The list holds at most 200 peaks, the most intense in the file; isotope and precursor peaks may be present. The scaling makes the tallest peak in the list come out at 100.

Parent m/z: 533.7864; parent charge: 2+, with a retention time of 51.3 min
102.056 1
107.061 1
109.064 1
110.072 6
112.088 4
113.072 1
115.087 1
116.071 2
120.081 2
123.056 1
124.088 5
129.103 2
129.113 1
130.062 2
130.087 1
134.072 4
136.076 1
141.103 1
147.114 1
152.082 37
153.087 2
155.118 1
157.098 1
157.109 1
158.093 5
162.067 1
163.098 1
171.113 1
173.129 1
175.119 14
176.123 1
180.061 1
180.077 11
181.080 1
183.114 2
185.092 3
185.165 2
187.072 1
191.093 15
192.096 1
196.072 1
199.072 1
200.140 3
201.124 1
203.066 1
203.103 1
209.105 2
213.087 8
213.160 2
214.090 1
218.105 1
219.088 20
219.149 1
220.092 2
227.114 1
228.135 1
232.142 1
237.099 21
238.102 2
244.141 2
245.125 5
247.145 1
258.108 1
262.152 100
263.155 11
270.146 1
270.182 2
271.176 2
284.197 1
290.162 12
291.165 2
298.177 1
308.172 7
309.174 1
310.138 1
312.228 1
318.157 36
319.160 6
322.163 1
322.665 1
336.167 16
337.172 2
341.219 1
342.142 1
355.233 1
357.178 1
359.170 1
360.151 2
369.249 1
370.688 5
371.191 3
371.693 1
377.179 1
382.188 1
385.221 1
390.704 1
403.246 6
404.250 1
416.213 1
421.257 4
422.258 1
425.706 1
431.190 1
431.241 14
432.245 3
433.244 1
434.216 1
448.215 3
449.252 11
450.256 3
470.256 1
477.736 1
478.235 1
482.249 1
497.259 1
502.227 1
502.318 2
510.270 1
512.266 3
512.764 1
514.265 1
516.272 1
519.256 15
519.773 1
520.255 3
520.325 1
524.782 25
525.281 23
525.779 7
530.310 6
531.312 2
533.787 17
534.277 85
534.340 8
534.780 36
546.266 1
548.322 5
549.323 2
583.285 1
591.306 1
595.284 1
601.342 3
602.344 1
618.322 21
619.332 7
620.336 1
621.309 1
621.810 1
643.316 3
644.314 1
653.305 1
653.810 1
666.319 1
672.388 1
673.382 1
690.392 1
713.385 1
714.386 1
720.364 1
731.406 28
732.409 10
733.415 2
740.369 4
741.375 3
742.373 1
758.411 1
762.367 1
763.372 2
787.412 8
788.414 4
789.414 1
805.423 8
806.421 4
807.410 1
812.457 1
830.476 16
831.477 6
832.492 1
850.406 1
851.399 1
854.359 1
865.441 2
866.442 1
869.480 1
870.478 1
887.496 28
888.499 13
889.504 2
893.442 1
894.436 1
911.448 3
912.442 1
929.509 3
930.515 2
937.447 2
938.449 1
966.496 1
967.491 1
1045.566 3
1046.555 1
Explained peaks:
mz,ion
175.119,y1
262.152,y2
377.179,y3
448.215,y4
519.256,y5
618.322,y6
731.406,y7
830.476,y8
887.496,y9
180.077,b1
237.099,b2
336.167,b3
449.252,b4
548.322,b5
690.392,b7
805.423,b8
157.109,y1-H2O
158.093,y1-NH3
244.141,y2-H2O
245.125,y2-NH3
359.170,y3-H2O
360.151,y3-NH3
431.190,y4-NH3
502.227,y5-NH3
714.386,y7-NH3
812.457,y8-H2O
869.480,y9-H2O
219.088,b2-H2O
318.157,b3-H2O
431.241,b4-H2O
530.310,b5-H2O
601.342,b6-H2O
672.388,b7-H2O
787.412,b8-H2O
152.082,a1
209.105,a2
308.172,a3
421.257,a4
520.325,a5
524.782,p-H2O++
533.787,p++
129.103,int GV-CO
157.098,int GV
171.113,int VA
185.165,int VI-CO
187.072,int AD
203.066,int DS
213.160,int VI
258.108,int AAD
270.182,int GVI
284.197,int IVA
312.228,int VIV
355.233,int IVAA
357.178,int VAAD
369.249,int GVIV
110.072,imm(H)
112.088,imm(R-NH3)
129.113,imm(R)
153.087,a1 isotope
176.123,y1 isotope
181.080,b1 isotope
220.092,b2-H2O isotope
238.102,b2 isotope
263.155,y2 isotope
309.174,a3 isotope
319.160,b3-H2O isotope
337.172,b3 isotope
422.258,a4 isotope
432.245,b4-H2O isotope
433.244,b4-H2O 2nd isotope
450.256,b4 isotope
520.255,y5 isotope
525.281,p-H2O++ isotope
525.779,p-H2O++ 2nd isotope
531.312,b5-H2O isotope
549.323,b5 isotope
602.344,b6-H2O isotope
732.409,y7 isotope
733.415,y7 2nd isotope
788.414,b8-H2O isotope
789.414,b8-H2O 2nd isotope
806.421,b8 isotope
831.477,y8 isotope
870.478,y9-H2O isotope
888.499,y9 isotope
889.504,y9 2nd isotope
Best hit: [Acetyl]-HGVIVAADSR
P(correct): 90%
Calculated mass: 1065.5567 Da
Error: +1.4 ppm
Protein match: Proteasome subunit beta type-5 (PSMB5, P28074)
Position in protein: 69-78
Species: Homo sapiens
Precursor neutral mass: 1065.558 Da

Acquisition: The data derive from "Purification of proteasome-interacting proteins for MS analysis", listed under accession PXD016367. The sample under study is from Homo sapiens. The sample: strain: HCT116; material: cells; genotype: PSMD6-EGFP-3xFLAG knock-in (homozygous); treatment: formaldehyde cross-linking 0.2%; extract: anti-FLAG pull-down, FLAG peptide elution. The proteins were cleaved with trypsin. Spectra were acquired by HCD fragmentation; the instrument was Q Exactive.